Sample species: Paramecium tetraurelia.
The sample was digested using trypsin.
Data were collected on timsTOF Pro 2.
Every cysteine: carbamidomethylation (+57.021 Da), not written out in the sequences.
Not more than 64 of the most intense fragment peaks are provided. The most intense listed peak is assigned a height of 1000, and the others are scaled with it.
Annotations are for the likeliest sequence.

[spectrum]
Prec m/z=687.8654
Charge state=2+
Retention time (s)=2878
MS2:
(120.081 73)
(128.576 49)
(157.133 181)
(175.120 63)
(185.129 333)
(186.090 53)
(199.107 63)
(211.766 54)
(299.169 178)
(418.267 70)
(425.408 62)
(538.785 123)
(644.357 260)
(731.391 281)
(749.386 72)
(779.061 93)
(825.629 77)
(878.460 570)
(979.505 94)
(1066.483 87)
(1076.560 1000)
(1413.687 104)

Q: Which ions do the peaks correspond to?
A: 418.267 y_4 | 644.357 y_6 | 731.391 y_7 | 878.460 y_8 | 979.505 y_9 | 1076.560 y_10 | 538.785 y_10^2 | 185.129 b_2 | 299.169 b_3 | 157.133 a_2 | 199.107 int PT | 120.081 imm(F)

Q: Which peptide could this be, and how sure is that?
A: LANPTFSPELSAK
Match confidence: 99%

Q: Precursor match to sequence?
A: A theoretical m/z of 687.8668 puts the error at -2.1 ppm.

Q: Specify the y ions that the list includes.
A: y4, y6, y7, y8, y9 and y10.

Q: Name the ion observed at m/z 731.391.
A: You are looking at y_7 at m/z 731.391, which corresponds to the last 7 residues (SPELSAK), charge 1+.